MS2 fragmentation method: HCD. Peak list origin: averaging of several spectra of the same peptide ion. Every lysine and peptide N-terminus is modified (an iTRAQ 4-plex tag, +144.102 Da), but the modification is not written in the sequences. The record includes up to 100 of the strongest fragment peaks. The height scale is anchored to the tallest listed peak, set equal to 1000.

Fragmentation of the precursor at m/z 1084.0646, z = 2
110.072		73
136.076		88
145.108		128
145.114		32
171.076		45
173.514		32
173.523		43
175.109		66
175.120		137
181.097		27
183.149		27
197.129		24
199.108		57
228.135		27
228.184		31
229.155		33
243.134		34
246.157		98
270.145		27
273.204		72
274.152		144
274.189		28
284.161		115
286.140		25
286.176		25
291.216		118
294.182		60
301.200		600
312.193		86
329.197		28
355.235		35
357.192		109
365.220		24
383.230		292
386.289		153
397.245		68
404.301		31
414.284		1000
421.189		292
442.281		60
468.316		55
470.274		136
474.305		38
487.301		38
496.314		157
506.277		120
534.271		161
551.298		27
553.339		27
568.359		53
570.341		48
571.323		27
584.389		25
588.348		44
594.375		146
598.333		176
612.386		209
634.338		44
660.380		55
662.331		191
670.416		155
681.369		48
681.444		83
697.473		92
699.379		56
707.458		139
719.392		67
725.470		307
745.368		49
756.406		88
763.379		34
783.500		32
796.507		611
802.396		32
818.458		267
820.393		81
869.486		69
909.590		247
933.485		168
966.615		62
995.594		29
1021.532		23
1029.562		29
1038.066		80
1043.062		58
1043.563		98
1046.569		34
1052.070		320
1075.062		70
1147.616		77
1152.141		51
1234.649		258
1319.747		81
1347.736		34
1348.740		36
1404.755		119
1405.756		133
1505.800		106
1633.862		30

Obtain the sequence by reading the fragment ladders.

The precursor's neutral mass is 2166.115 Da, given m/z 1084.0646 and charge 2+.

The y series is read from the C-terminus and starts from water plus a proton (19.018):
y1 175.120: +156.102 = R
y2 274.189: +99.069 = V
y4 474.305: +200.116 = possibly L/I + S, or T + V (order not shown)
y5 588.348: +114.043 = N
y6 719.392: +131.044 = M
y7 818.458: +99.066 = V
y9 1046.569: +228.111 = possibly D + L/I, or E + V, or M + P (order not shown)
y10 1147.616: +101.047 = T
y12 1347.736: +200.120 = possibly L/I + S, or T + V (order not shown)
y13 1404.755: +57.019 = G
y14 1505.800: +101.045 = T
y15 1633.862: +128.062 = Q
Mass difference, last y ion to MH+: 533.26 = an unread stretch

Start at 1.007 (a proton) and follow the b series from the N-terminus:
b1 274.152: +273.145 = E with the terminal +144.10
b2 421.189: +147.037 = M(+15.99)
b3 534.271: +113.082 = L/I
b4 662.331: +128.060 = Q
b5 763.379: +101.048 = T
b7 933.485: +170.106 = possibly A + V, or G + L/I (order not shown)
b? 1234.649: +301.164 = an unread stretch

b 933.485 plus y 1347.736 differs from the neutral mass plus two protons by 113.09 = L/I
b 933.485 plus y 1147.616 differs from the neutral mass plus two protons by 87.03 = S
b 1234.649 plus y 1046.569 differs from the neutral mass plus two protons by 113.09 = L/I
b 1234.649 plus y 818.458 differs from the neutral mass plus two protons by 115.02 = D

These steps get as far as EM[Oxidation]LQTGLSTLDVMN[gap 200.116]VR, leaving the gaps open. L is written for L/I.

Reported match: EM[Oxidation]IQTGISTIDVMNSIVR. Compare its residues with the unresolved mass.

200.116 Da is SI, whose residues add up to 200.116.
Whole peptide: calculated 2166.115 Da, measured 2166.115.

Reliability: 0.99
Annotated peaks:
1052.070  prec-CH4SO^2
421.189  b2
818.458  y7
1234.649  b10
662.331  b4
598.333  b4-CH4SO
933.485  b7
534.271  b3
274.152  b1
175.120  y1
470.274  b3-CH4SO
1405.756  y13 13C
145.108  cleaved tag
506.277  a3
1404.755  y13
357.192  b2-CH4SO
1505.800  y14
246.157  a1
756.406  b6-CH4SO
1147.616  y10
1075.062  prec-H2O^2
869.486  b7-CH4SO
719.392  y6
699.379  b5-CH4SO
745.368  b5-H2O
570.341  y5-H2O
588.348  y5
634.338  a4
474.305  y4
1348.740  y12 13C
1046.569  y9
1347.736  y12
763.379  b5
802.396  b6-H2O
1633.862  y15
274.189  y2
571.323  y5-NH3